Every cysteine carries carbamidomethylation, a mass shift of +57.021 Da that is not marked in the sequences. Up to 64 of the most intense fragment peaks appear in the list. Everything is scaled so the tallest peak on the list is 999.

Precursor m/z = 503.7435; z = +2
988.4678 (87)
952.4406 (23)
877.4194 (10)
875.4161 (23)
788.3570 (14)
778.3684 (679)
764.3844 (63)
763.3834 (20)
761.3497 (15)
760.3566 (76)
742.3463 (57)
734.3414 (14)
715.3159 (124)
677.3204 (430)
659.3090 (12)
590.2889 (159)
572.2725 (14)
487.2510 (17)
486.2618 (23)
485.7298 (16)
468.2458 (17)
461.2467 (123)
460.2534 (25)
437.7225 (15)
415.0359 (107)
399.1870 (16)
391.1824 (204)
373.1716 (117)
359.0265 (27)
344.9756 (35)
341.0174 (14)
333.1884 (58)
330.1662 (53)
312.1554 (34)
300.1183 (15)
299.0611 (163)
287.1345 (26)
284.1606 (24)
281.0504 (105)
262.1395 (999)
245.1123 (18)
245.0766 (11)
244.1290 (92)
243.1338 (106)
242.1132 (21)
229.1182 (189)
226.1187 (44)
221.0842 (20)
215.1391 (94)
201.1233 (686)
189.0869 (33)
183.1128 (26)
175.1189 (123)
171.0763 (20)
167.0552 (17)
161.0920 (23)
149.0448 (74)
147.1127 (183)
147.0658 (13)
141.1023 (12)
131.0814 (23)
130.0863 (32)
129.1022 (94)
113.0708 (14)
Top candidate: DLTSEQASR (99%)
Mods: none | Molecular formula: C39H67N13O18 | Precursor error: -0.3 ppm | Share of listed intensity explained: 48% | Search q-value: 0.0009 | Order not fixed by the main ion series: D1-L2, A7-S8
Assigned peaks:
| m/z | ion |
|---|---|
| 175.12 | y1 +R |
| 333.19 | y3 +AS |
| 461.25 | y4 +Q |
| 590.29 | y5 +E |
| 677.32 | y6 +S |
| 778.37 | y7 +T |
| 229.12 | b2 +DL |
| 330.17 | b3 +T |
| 572.27 | y5-H2O |
| 287.13 | y5-NH3++ |
| 659.31 | y6-H2O |
| 760.36 | y7-H2O |
| 761.35 | y7-NH3 |
| 312.16 | b3-H2O |
| 399.19 | b4-H2O |
| 201.12 | a2 |
| 161.09 | internal-TS-CO |
| 171.08 | internal-TS-H2O |
| 189.09 | internal-TS |
| 215.14 | internal-LT |

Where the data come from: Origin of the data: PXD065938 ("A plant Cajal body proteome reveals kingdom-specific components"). In terms of species, the sample is from Nicotiana benthamiana. Conditions of this sample: material: leaf nuclear fractions and isolated Cajal bodies; extract: fluorescence-activated sorted nuclei and particles, crosslink reversed; method: label-free, Orbitrap Exploris 480, top20 HCD; pooled peak list. The proteins had been digested by trypsin. These are deconvoluted peaks, so an ion of higher charge, the precursor included, can appear at its 1+ m/z.